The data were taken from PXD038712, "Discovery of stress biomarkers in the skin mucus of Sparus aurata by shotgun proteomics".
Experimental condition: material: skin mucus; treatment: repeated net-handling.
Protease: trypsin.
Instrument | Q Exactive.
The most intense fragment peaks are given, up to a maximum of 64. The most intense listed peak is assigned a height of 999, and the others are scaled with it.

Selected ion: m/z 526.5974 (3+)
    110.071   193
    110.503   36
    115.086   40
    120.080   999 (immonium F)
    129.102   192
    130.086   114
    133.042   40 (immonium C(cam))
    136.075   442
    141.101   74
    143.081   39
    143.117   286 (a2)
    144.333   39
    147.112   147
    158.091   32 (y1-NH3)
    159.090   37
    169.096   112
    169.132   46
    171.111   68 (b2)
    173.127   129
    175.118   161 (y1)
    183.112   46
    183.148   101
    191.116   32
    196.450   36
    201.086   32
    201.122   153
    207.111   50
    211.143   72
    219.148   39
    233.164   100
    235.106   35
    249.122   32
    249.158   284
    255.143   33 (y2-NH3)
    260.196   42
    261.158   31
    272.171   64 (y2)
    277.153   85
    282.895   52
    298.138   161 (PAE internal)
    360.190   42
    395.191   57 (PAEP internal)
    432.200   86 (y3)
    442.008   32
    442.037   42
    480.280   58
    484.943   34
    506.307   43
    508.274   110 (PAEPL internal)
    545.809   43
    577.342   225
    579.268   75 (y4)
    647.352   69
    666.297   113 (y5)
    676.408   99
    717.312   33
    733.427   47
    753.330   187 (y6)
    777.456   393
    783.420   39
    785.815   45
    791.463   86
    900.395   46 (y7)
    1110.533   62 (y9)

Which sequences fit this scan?
1) GIPAEPLFSSFC[+57.0215]PR (confidence 99%)